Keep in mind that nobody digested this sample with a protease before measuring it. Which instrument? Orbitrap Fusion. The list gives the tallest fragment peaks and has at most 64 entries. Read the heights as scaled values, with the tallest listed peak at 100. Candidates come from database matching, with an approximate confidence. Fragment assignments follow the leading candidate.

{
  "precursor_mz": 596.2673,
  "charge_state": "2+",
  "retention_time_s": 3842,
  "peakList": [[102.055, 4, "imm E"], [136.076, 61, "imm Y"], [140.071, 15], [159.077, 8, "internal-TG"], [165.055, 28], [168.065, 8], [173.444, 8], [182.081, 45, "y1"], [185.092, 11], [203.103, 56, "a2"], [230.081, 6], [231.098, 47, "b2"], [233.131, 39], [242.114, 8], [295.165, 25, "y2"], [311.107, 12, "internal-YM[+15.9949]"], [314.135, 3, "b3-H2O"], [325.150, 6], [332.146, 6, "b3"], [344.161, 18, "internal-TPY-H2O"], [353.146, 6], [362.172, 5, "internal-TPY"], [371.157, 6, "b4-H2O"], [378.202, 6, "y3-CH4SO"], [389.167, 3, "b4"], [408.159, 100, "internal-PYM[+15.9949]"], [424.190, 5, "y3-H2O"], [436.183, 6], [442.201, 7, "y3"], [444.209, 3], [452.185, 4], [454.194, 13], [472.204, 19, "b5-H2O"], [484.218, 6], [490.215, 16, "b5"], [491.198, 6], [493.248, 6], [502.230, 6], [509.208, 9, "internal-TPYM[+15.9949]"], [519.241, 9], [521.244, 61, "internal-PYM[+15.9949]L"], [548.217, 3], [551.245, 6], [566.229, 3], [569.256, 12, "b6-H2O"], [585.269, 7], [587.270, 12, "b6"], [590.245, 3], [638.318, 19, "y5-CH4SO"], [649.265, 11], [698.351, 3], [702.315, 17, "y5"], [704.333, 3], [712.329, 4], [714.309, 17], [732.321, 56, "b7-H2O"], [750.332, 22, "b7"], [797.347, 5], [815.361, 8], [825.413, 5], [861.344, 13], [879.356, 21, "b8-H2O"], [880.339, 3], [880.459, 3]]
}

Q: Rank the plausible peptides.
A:
1. TETGTPYM[+15.9949]LY - 0.99